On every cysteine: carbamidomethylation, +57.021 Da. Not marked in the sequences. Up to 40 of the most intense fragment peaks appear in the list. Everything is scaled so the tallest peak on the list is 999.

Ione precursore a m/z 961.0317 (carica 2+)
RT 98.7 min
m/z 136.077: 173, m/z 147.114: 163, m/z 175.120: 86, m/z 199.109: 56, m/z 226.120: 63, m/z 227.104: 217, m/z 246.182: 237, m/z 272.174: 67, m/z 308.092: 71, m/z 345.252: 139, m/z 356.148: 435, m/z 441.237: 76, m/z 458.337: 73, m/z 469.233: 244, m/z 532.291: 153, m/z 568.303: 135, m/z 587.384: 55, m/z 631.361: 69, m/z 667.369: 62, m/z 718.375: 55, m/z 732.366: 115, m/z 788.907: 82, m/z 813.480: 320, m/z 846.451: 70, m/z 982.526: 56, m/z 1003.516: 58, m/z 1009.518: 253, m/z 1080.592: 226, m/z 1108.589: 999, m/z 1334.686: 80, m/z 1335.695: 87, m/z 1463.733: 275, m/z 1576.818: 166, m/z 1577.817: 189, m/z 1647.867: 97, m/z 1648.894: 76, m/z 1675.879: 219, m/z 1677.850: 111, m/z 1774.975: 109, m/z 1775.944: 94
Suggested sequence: LRFDVSQYVPEEIVVK (confident, 99%)
Modified residues: none
Precursor mass error: +6.9 ppm
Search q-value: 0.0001
Neutral mass: 1920.049 Da
Matched peaks:
imm Y	136.077
y1	147.114
PE-CO internal	199.109
PE internal	227.104
y2	246.182
y3	345.252
PEE internal	356.148
y4	458.337
PEEI internal	469.233
b4	532.291
PEEIV internal	568.303
y5	587.384
b5	631.361
PEEIVV internal	667.369
b12(2+)	732.366
b13(2+)	788.907
y7	813.480
b7	846.451
b8	1009.518
a9	1080.592
b9	1108.589
b11	1334.686
b11 13C	1335.695
b12	1463.733
b13	1576.818
b13 13C	1577.817
b14	1675.879

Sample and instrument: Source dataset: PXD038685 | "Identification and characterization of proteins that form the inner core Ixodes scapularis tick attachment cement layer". Organisms in this study: Ixodes scapularis and Oryctolagus cuniculus. Conditions of this sample: extract: urea protein extract, trypsin digest. Protease used: trypsin. Which instrument? Q Exactive HF.